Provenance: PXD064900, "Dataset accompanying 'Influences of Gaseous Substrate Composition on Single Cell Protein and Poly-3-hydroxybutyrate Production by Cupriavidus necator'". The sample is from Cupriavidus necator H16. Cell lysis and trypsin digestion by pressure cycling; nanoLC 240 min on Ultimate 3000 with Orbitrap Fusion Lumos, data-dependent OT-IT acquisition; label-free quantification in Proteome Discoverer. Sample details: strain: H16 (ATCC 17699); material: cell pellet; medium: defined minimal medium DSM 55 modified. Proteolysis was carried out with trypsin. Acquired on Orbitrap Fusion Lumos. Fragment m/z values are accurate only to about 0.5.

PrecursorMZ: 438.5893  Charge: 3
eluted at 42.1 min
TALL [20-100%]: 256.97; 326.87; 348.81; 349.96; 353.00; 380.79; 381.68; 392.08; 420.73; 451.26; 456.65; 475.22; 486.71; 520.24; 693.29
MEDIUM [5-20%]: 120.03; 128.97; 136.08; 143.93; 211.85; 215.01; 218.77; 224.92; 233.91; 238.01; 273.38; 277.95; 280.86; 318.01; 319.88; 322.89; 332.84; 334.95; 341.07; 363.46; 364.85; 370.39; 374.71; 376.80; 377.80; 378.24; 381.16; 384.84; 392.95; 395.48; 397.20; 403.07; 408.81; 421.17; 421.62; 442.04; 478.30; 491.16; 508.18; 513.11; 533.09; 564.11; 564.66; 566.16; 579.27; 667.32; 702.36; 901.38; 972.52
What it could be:
1) NGAVAAQKVGALSK [probable, 85%]
Modified residues: none; Elemental formula: C56H100N18O18; Calculated monoisotopic mass: 1312.7463 Da; Precursor error: -0.2 ppm; Share of listed intensity explained: 24%; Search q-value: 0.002; Protein: Thioredoxin (trxA, Q0K932); Precursor neutral mass: 1312.746 Da
Fragment assignments:
m/z 420.73: b9++
m/z 486.71: y10++
m/z 451.26: y9++
m/z 381.68: y12+++
m/z 475.22: y5
m/z 901.38: y9
m/z 702.36: y7
m/z 972.52: y10